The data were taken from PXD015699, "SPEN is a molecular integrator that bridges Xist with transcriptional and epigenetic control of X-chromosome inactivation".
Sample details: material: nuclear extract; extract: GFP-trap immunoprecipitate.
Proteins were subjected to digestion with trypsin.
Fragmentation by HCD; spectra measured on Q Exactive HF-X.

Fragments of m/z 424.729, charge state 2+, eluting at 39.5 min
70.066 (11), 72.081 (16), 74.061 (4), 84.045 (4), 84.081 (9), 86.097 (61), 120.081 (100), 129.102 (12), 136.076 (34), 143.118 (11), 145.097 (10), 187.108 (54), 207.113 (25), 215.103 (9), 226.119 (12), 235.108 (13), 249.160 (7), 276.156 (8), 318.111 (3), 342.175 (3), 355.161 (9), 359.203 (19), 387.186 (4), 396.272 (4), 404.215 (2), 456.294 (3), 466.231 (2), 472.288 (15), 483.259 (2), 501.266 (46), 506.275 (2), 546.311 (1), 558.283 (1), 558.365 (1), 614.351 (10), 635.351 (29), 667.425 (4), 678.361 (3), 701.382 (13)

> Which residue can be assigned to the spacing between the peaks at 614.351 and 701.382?
That is a gap of 87.031, so it matches serine (S) (residue mass 87.032).

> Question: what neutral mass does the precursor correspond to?
847.443 Da, the result of (m/z minus 1.00728) times 2.

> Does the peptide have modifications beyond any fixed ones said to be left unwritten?
No, there is none to report.

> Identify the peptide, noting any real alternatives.
FSLPQEK [secure, 99%]

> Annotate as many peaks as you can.
70.066 = immonium P | 84.045 = immonium E-H2O | 84.081 = immonium K-NH3 | 86.097 = immonium L/I | 120.081 = immonium F | 129.102 = y1-H2O | 207.113 = a2 | 226.119 = internal PQ | 235.108 = b2 | 276.156 = y2 | 355.161 = internal PQE | 387.186 = y3-NH3 | 404.215 = y3 | 483.259 = y4-H2O | 501.266 = y4 | 614.351 = y5 | 701.382 = y6